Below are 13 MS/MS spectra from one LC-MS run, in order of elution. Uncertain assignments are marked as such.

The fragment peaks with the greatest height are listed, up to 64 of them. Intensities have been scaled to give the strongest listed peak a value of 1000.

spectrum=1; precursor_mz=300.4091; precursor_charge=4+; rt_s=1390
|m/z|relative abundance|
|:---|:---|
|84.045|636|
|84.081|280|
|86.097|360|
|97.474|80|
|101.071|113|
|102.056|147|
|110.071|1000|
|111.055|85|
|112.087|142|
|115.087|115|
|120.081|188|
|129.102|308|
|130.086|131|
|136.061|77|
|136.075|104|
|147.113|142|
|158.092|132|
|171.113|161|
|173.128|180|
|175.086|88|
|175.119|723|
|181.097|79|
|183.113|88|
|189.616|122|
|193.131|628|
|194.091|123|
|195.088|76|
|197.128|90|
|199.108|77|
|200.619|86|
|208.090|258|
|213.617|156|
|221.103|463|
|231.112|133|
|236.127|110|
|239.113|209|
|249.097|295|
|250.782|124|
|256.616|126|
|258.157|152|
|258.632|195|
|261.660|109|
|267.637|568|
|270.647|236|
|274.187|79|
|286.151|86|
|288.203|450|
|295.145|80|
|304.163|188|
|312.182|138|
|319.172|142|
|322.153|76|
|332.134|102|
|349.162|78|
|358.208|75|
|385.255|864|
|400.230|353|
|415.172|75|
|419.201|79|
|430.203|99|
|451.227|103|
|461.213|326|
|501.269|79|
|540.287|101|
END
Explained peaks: 175.119 (y1) | 400.230 (y4) | 200.619 (y4++) | 239.113 (b2) | 158.092 (y1-NH3) | 286.151 (y3-NH3) | 221.103 (b2-H2O) | 111.055 (b2-H2O++) | 322.153 (b3-H2O) | 110.071 (imm. H) | 112.087 (imm. R-NH3)
Putative peptide: HTTSVSPSPAGR via the M+2 peak
Estimated confidence: 25%

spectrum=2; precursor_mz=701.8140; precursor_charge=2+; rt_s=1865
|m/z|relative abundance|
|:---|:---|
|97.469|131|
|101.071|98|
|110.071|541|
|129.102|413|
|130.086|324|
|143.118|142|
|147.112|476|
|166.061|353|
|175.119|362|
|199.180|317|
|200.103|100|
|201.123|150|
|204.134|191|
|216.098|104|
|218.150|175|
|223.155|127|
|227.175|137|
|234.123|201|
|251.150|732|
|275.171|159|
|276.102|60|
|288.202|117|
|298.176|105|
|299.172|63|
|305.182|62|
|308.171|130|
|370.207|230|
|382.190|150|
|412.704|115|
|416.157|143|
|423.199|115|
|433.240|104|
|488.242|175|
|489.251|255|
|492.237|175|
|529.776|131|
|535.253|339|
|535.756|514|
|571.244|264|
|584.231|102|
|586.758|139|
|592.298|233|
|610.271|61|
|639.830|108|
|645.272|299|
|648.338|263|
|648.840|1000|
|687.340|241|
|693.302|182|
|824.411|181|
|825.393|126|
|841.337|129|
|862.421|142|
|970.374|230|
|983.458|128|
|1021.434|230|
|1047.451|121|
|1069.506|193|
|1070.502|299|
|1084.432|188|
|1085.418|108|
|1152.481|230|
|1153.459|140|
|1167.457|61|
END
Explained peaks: no ion series assigned
Putative peptide: unknown

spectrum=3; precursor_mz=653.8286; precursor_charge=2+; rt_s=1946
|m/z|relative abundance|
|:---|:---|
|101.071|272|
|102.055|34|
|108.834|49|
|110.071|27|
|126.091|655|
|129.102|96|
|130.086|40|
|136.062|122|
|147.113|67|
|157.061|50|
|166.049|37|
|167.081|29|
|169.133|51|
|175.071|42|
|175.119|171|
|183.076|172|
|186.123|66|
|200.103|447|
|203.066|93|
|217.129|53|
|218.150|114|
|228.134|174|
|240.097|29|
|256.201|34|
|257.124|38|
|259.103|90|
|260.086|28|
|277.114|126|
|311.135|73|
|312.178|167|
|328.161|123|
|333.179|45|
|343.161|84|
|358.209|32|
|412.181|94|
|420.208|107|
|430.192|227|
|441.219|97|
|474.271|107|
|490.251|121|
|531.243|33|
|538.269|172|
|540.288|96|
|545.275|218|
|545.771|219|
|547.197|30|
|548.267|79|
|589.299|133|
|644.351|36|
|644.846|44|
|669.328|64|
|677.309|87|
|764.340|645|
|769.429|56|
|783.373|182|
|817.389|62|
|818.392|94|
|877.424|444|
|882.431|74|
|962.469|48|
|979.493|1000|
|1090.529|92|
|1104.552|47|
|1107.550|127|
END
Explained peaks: 175.119 (y1) | 312.178 (y2) | 441.219 (y3) | 540.288 (y4) | 669.328 (y5) | 783.373 (y6) | 979.493 (y8) | 490.251 (y8++) | 1107.550 (y9) | 200.103 (b2) | 328.161 (b3) | 962.469 (y8-NH3) | 1090.529 (y9-NH3) | 545.275 (y9-H2O++) | 545.771 (y9-NH3++) | 183.076 (b2-NH3) | 311.135 (b3-NH3) | 257.124 (QQ internal) | 343.161 (VNE internal) | 101.071 (imm. Q) | 102.055 (imm. E) | 110.071 (imm. H)
Putative peptide: AQQPVNEVEHR
Estimated confidence: 99%
Formula: C54H87N19O19
Calculated monoisotopic mass: 1305.6426 Da
Share of listed intensity explained: 45%

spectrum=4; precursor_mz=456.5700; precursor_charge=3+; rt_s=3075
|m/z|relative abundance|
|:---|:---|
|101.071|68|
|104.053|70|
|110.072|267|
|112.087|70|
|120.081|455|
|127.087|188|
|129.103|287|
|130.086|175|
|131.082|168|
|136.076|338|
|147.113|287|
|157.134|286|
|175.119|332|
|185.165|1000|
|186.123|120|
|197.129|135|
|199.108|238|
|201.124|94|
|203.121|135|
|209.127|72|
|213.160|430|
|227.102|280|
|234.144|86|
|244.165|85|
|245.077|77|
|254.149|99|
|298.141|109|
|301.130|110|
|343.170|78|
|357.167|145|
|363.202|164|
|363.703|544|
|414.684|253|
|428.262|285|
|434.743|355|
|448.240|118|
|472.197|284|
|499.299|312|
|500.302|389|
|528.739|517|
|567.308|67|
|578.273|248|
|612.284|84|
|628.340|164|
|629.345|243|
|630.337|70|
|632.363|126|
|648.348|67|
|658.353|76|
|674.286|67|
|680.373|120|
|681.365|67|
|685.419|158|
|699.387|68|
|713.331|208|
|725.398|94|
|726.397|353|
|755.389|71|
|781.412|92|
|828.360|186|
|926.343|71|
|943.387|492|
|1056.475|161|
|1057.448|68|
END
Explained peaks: 175.119 (y1) | 612.284 (y4) | 713.331 (y5) | 357.167 (y5++) | 828.360 (y6) | 414.684 (y6++) | 943.387 (y7) | 472.197 (y7++) | 1056.475 (y8) | 528.739 (y8++) | 578.273 (y9++) | 213.160 (b2) | 185.165 (a2) | 110.072 (imm. H) | 112.087 (imm. R-NH3)
Putative peptide: VLVLDDTNH[Carbamidomethyl]ER
Estimated confidence: 50%
Next best: VLVLDDTNHE[Carbamidomethyl]R (25%)

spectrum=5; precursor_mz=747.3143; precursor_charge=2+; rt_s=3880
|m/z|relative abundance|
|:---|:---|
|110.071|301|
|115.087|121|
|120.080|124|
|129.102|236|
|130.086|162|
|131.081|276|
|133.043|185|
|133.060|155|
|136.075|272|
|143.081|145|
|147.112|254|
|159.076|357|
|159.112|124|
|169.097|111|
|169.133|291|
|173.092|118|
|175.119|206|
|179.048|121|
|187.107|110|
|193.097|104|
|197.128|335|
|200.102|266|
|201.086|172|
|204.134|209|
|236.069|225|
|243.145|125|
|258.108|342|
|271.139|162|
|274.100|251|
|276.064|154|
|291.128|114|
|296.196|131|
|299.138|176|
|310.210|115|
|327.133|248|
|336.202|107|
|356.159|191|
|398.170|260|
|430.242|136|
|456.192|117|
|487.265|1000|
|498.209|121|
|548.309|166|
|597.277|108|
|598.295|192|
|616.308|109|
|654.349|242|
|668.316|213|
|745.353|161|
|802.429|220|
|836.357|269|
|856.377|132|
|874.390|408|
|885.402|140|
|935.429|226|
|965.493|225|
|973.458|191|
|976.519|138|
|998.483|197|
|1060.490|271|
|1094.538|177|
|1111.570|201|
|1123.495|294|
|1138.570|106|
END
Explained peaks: 204.134 (y1) | 487.265 (y3) | 616.308 (y4) | 745.353 (y5) | 874.390 (y6) | 973.458 (y7) | 1060.490 (y8) | 159.076 (b2) | 274.100 (b3) | 187.107 (y1-NH3) | 598.295 (y4-H2O) | 856.377 (y6-H2O) | 131.081 (a2) | 133.043 (imm. C(cam))
Putative peptide: SADC[Carbamidomethyl]SVEEEPWK[Carbamidomethyl]
Estimated confidence: 45%
Next best: SADC[Carbamidomethyl]SVEEE[Carbamidomethyl]PWK (20%)

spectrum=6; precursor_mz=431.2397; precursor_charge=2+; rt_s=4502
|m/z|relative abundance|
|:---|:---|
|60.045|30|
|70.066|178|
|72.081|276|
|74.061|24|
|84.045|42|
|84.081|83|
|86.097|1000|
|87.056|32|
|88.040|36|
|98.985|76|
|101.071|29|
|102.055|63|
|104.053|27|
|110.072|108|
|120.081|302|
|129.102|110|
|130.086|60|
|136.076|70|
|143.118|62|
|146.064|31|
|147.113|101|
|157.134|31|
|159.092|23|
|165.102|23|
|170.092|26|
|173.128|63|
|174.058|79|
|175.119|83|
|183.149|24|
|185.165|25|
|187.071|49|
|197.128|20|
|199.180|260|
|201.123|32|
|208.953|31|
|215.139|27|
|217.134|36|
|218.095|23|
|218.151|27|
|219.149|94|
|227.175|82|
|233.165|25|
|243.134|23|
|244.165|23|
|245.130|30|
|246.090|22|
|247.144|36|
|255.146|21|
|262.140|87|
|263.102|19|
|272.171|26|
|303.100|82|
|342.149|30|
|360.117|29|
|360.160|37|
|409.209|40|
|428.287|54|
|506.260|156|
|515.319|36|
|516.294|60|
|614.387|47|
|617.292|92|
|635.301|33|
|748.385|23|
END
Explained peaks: 147.113 (y1) | 262.140 (y2) | 409.209 (y3) | 506.260 (y4) | 635.301 (y5) | 748.385 (y6) | 227.175 (b2) | 129.102 (y1-H2O) | 130.086 (y1-NH3) | 617.292 (y5-H2O) | 199.180 (a2) | 215.139 (LE-CO internal) | 217.134 (PF-CO internal) | 243.134 (LE internal) | 245.130 (PF internal) | 263.102 (FD internal) | 70.066 (imm. P) | 84.045 (imm. E-H2O) | 84.081 (imm. K-NH3) | 86.097 (imm. L/I) | 88.040 (imm. D) | 102.055 (imm. E) | 120.081 (imm. F)
Putative peptide: LLEPFDK
Estimated confidence: 99%
Formula: C41H64N8O12
Calculated monoisotopic mass: 860.4644 Da
Share of listed intensity explained: 60%

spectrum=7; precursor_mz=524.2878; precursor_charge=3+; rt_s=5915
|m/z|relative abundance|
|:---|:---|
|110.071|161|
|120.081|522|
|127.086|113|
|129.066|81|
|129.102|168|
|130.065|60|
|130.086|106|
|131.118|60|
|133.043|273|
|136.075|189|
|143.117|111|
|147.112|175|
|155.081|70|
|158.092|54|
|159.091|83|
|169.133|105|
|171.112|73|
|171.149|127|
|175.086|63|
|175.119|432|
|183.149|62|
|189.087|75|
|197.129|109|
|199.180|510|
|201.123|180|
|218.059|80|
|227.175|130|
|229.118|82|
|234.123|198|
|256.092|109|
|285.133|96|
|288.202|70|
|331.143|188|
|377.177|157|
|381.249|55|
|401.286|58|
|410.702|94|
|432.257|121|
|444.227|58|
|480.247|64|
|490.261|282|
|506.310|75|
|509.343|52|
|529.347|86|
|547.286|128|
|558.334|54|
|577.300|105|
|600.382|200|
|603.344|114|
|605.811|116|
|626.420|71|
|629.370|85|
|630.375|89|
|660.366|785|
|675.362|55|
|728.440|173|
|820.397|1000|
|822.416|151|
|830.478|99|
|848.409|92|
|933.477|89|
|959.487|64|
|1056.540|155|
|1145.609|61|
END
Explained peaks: 175.119 (y1) | 288.202 (y2) | 401.286 (y3) | 529.347 (y4) | 600.382 (y5) | 728.440 (y6) | 1145.609 (y10) | 229.118 (b2) | 158.092 (y1-NH3) | 201.123 (a2) | 133.043 (imm. C(cam))
Putative peptide: VEPVC[Carbamidomethyl]SGLQAQILR via the M+1 peak
Estimated confidence: 90%
Formula: C67H116N20O21S
Calculated monoisotopic mass: 1568.8345 Da
Share of listed intensity explained: 17%

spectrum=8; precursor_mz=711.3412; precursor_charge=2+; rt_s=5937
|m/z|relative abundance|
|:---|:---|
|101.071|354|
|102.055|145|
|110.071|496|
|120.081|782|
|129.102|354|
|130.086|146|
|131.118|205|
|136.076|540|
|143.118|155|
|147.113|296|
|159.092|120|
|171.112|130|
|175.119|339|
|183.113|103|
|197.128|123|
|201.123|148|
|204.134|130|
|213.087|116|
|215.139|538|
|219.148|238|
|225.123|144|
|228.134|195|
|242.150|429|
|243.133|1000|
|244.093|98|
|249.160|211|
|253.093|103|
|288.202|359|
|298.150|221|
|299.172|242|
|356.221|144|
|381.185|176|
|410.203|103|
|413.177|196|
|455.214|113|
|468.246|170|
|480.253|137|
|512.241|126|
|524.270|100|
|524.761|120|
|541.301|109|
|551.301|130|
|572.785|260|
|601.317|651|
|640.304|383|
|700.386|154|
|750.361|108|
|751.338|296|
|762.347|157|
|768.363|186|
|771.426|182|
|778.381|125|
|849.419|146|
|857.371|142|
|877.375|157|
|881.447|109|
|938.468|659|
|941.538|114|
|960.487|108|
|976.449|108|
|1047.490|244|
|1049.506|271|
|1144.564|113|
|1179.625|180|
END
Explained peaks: 147.113 (y1) | 204.134 (y2) | 468.246 (y4) | 762.347 (y6) | 877.375 (y7) | 976.449 (y8) | 1047.490 (y9) | 129.102 (y1-H2O) | 130.086 (y1-NH3) | 219.148 (a2) | 101.071 (imm. Q) | 120.081 (imm. F) | 136.076 (imm. Y)
Putative peptide: VFQAVDYMYTGK
Estimated confidence: 95%
Formula: C66H96N14O19S
Calculated monoisotopic mass: 1420.6697 Da
Share of listed intensity explained: 25%

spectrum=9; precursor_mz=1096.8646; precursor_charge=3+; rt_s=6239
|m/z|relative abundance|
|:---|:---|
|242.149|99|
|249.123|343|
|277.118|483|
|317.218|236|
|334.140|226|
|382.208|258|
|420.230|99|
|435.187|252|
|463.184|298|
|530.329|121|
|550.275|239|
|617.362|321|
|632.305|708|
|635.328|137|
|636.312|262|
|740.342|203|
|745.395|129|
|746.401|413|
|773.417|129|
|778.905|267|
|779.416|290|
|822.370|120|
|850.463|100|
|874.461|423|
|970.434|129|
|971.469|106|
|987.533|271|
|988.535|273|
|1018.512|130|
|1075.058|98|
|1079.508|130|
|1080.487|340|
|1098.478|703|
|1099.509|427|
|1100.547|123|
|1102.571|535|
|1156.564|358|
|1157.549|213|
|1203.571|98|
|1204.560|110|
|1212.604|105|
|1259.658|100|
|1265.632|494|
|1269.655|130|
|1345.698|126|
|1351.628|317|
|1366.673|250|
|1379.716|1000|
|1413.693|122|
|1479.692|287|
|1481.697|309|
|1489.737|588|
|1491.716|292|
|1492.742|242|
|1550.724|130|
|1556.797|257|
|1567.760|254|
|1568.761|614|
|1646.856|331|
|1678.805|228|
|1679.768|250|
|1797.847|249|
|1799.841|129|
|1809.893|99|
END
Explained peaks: 317.218 (y3) | 530.329 (y5) | 617.362 (y6) | 746.401 (y7) | 874.461 (y8) | 987.533 (y9) | 1102.571 (y10) | 1265.632 (y11) | 1366.673 (y12) | 1481.697 (y13) | 1568.761 (y14) | 1809.893 (y16) | 1413.693 (y26++) | 277.118 (b2) | 334.140 (b3) | 463.184 (b4) | 435.187 (b8++) | 970.434 (b9) | 1098.478 (b10) | 1351.628 (b13) | 1479.692 (b14) | 740.342 (b14++) | 1550.724 (y14-H2O) | 1678.805 (y15-H2O) | 1679.768 (y15-NH3) | 1080.487 (b10-H2O) | 249.123 (a2) | 242.149 (QL internal) | 382.208 (QPGV internal) | 636.312 (PATHTQ internal) | 988.535 (y9 M+1)
Putative peptide: FEGEPATHTQPGVQLQSN[Deamidated]TYDLQESNVGLK
Estimated confidence: 90%
Formula: C142H218N38O52
Calculated monoisotopic mass: 3287.5582 Da
Share of listed intensity explained: 54%

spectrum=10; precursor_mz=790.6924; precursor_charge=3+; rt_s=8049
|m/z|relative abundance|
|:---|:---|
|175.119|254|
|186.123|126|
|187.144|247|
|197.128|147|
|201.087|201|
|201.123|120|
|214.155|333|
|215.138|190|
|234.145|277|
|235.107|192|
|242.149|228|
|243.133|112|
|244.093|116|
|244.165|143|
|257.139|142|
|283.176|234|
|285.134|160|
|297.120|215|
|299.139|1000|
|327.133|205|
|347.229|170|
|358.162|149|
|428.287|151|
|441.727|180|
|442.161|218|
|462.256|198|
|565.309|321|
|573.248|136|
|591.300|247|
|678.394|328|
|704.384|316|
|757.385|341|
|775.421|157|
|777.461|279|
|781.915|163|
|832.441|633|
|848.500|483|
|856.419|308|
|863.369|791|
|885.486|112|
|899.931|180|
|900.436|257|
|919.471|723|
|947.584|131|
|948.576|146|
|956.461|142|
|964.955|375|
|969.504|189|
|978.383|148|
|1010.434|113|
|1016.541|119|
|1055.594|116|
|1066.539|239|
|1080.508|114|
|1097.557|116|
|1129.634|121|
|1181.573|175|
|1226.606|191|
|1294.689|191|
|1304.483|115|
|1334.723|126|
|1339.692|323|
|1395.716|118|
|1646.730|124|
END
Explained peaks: 234.145 (y2) | 347.229 (y3) | 462.256 (y4) | 591.300 (y5) | 704.384 (y6) | 775.421 (y7) | 832.441 (y8) | 919.471 (y9) | 1066.539 (y10) | 1181.573 (y11) | 1646.730 (y15) | 964.955 (y17++) | 327.133 (b2) | 442.161 (b3) | 299.139 (a2) | 242.149 (GAL internal) | 358.162 (LED internal)
Putative peptide: YYDPK[Carbamidomethyl]TC[Carbamidomethyl]GFDFSGALEDISK
Estimated confidence: 70%

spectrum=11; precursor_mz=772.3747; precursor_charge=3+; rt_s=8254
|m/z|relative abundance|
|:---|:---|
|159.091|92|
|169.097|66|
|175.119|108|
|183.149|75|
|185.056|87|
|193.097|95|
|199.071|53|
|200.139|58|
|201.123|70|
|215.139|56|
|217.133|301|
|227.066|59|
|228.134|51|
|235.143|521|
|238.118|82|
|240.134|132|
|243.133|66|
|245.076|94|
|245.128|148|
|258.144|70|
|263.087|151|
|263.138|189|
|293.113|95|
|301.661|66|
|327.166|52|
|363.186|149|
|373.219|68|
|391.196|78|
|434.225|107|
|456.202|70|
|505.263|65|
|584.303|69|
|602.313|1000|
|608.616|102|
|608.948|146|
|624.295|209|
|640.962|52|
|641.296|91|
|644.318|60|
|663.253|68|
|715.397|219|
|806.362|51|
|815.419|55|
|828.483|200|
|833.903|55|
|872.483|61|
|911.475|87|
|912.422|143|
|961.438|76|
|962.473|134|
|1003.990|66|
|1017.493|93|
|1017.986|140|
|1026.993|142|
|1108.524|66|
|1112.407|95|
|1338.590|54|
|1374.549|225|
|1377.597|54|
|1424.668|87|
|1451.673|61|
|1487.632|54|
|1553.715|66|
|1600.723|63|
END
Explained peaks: 363.186 (y3) | 434.225 (y4) | 505.263 (y5) | 602.313 (y6) | 301.661 (y6++) | 715.397 (y7) | 828.483 (y8) | 1424.668 (y13) | 1553.715 (y14) | 833.903 (y15++) | 1026.993 (y19++) | 1108.524 (y20++) | 263.138 (b2) | 1374.549 (b12) | 1487.632 (b13) | 1600.723 (b14) | 258.144 (y2-H2O) | 584.303 (y6-H2O) | 1017.986 (y19-H2O++) | 245.128 (b2-H2O) | 235.143 (a2) | 169.097 (PA internal) | 201.123 (SI internal) | 215.139 (LE-CO internal) | 240.134 (PAA internal) | 243.133 (LE internal) | 293.113 (YE internal) | 327.166 (PAAS internal)
Putative peptide: VYEGSILEADC[Carbamidomethyl]DILIPAASEK + a sodium ion in place of a proton (+21.982 Da) (site open)
Estimated confidence: 90%

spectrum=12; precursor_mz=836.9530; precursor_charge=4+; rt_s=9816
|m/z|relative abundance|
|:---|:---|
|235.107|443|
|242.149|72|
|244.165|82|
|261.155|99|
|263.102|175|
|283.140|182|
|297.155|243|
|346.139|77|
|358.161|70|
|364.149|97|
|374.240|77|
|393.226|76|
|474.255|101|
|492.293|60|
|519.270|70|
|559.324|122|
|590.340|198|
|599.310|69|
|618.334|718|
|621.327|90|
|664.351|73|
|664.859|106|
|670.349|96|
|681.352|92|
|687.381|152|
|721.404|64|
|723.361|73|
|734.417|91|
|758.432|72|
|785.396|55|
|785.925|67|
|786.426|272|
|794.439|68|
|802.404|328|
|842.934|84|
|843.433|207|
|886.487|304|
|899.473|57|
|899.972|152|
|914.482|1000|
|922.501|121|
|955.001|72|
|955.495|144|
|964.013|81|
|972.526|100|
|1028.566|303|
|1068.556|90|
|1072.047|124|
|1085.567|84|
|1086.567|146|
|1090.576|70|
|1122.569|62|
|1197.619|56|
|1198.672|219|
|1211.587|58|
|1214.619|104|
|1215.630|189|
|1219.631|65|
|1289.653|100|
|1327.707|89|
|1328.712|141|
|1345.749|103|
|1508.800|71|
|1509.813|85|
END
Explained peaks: 261.155 (y2) | 374.240 (y3) | 559.324 (y5) | 687.381 (y6) | 802.404 (y7) | 1028.566 (y9) | 1198.672 (y11) | 1345.749 (y12) | 1508.800 (y13) | 519.270 (b4) | 618.334 (b5) | 786.426 (b7) | 914.482 (b8) | 1068.556 (b10) | 670.349 (y6-NH3) | 1328.712 (y12-NH3) | 664.859 (y12-NH3++) | 590.340 (a5) | 758.432 (a7) | 886.487 (a8) | 242.149 (LQ internal) | 283.140 (QPG internal) | 297.155 (PAQ internal) | 1509.813 (y13 M+1)
Putative peptide: RFQSVPAQPGQTSPLLQYFGILLDQGQLNK via the M+1 peak
Estimated confidence: 85%
Formula: C152H239N41O44
Calculated monoisotopic mass: 3342.7725 Da
Share of listed intensity explained: 56%

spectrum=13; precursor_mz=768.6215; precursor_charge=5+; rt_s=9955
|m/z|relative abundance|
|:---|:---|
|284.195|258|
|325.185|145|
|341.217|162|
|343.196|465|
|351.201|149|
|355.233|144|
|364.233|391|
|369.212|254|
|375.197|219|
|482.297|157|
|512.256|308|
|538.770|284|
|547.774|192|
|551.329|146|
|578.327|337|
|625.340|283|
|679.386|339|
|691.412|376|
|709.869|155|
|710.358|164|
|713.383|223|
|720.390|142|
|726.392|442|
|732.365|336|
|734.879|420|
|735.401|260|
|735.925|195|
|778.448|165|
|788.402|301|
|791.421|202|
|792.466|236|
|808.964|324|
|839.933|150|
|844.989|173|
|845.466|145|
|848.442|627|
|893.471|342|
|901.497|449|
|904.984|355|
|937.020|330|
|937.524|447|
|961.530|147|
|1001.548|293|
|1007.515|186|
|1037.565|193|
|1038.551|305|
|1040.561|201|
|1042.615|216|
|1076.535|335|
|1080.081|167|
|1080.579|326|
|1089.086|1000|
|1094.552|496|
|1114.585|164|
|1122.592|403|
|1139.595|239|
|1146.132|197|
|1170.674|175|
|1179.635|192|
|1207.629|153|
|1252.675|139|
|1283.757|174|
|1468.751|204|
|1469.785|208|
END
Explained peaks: 375.197 (y3) | 512.256 (y4) | 625.340 (y5) | 788.402 (y6) | 1038.551 (y8) | 1139.595 (y9) | 1252.675 (y10) | 1468.751 (y12) | 734.879 (y12++) | 791.421 (y13++) | 848.442 (y14++) | 904.984 (y15++) | 961.530 (y16++) | 1040.561 (y18++) | 1089.086 (y19++) | 726.392 (y19+++) | 364.233 (b3) | 578.327 (b5) | 691.412 (b6) | 778.448 (b7) | 839.933 (y14-NH3++) | 1080.081 (y19-H2O++) | 1080.579 (y19-NH3++) | 1076.535 (b10-NH3) | 538.770 (b10-NH3++) | 709.869 (b13-NH3++) | 325.185 (LTQ-H2O internal) | 341.217 (LIN internal) | 343.196 (LTQ internal) | 355.233 (QIL internal) | 369.212 (LPGT internal) | 482.297 (PGTLI internal)
Putative peptide: LHIVDLSNNSLTQILPGTLINLTN[Deamidated]LTHLYLHNNK via the M+1 peak
Estimated confidence: 90%
Formula: C172H281N47O52
Calculated monoisotopic mass: 3837.0789 Da
Share of listed intensity explained: 54%

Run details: Taxonomy: Mus musculus. The sample: genotype: wild type. Digest: trypsin. Spectra from Q Exactive Plus, fragmentation method HCD.